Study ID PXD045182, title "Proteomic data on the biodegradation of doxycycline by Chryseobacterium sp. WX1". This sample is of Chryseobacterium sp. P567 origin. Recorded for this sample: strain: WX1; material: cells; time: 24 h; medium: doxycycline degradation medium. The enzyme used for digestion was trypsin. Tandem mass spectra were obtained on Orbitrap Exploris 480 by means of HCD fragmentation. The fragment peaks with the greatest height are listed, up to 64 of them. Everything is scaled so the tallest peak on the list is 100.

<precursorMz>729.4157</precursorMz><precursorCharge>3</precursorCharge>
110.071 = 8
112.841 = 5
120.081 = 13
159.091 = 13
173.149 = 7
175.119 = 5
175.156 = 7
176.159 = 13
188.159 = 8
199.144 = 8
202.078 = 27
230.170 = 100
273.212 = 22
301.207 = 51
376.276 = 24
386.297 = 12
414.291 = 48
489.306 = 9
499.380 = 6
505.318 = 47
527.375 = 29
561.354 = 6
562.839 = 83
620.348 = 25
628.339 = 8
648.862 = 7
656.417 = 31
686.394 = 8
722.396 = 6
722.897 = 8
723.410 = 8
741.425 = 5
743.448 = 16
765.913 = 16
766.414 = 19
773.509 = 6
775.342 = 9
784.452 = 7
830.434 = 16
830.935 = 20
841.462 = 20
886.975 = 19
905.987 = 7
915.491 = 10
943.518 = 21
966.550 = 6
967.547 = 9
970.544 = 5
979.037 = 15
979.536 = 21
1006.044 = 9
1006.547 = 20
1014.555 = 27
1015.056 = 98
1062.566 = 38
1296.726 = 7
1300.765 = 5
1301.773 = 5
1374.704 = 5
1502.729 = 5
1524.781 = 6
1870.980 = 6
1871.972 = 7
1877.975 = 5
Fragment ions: 120.081 immonium F | 230.170 whole tag | 273.212 a1 | 301.207 b1 | 376.276 y1 | 386.297 a2 | 414.291 b2 | 489.306 y4++ | 499.380 a3 | 505.318 y2 | 527.375 b3 | 562.839 y5++ | 620.348 y3 | 648.862 y7++ | 656.417 b4 | 722.396 y8++ | 722.897 y8++ isotope | 723.410 precursor-H2O+++ | 743.448 b5 | 765.913 y9++ | 766.414 y9++ isotope | 830.434 y10++ | 830.935 y10++ isotope | 841.462 b11++ | 886.975 y11++ | 905.987 b12++ | 943.518 y12++ | 1062.566 b8 | 1296.726 y7
Leading candidate: [+229.1629]-ALIESFGDFK[+229.1629]DEK[+229.1629]
How sure: 99%
Calculated monoisotopic mass: 2185.2239 Da
Cleavages seen: 11 of 12
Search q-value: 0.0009
Observed mass: 2185.225 Da
Peptide ends: one end was not made by the enzyme